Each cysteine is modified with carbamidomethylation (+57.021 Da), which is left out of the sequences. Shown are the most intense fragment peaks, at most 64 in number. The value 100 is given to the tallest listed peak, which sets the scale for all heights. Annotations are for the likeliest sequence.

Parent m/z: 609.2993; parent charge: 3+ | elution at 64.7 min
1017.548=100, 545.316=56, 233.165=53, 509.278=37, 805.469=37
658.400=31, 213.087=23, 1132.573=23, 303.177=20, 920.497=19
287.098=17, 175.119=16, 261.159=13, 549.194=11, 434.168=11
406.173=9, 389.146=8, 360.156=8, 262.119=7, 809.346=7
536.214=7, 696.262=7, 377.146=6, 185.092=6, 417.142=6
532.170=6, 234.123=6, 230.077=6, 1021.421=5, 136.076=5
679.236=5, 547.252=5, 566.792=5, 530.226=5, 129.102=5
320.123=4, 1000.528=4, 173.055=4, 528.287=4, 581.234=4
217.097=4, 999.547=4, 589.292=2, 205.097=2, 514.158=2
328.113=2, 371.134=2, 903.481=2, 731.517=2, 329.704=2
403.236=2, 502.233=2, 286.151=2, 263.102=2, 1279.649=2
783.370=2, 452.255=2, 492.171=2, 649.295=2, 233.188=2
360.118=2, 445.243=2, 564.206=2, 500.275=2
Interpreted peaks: 175.119: y(1) +R, 303.177: y(2) +Q, 545.316: y(3) +K[GG], 658.400: y(4) +I, 329.704: y(4)^2, 805.469: y(5) +F, 403.236: y(5)^2, 920.497: y(6) +D, 1017.548: y(7) +P, 509.278: y(7)^2, 1132.573: y(8) +D, 566.792: y(8)^2, 1279.649: y(9) +F, 783.370: y(12)^2 +GDN, 261.159: b(2) +IF, 547.252: b(5) +GDN, 809.346: b(7) +FD, 1021.421: b(9) +PD, 286.151: y(2)-NH3, 528.287: y(3)-NH3, 999.547: y(7)-H2O, 1000.528: y(7)-NH3, 500.275: y(7)-H2O^2, 530.226: b(5)-NH3, 233.165: a(2), 173.055: internal-GD, 185.092: internal-DP-CO, 205.097: internal-FG, 213.087: internal-DP, 230.077: internal-DN, 234.123: internal-NF-CO, 262.119: internal-NF, 263.102: internal-FD, 287.098: internal-GDN, 320.123: internal-FGD, 328.113: internal-DPD, 360.156: internal-FDP, 377.146: internal-DNF, 434.168: internal-FGDN, 492.171: internal-DNFD
Best candidate: IFGDNFDPDFIK[GG]QR (99%)
Mods: a diglycine remnant of ubiquitin on K12
Chemical formula: C83H120N22O25
Monoisotopic mass: 1824.8795 Da
Share of listed intensity explained: 85%
From protein: Serine/threonine-protein kinase Sgk3 (Sgk3, Q9ERE3)
Organism: Mus musculus

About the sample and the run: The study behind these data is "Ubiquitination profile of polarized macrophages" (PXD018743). Taxon: Mus musculus. The proteins had been digested by trypsin. Data were collected with HCD fragmentation on Q Exactive.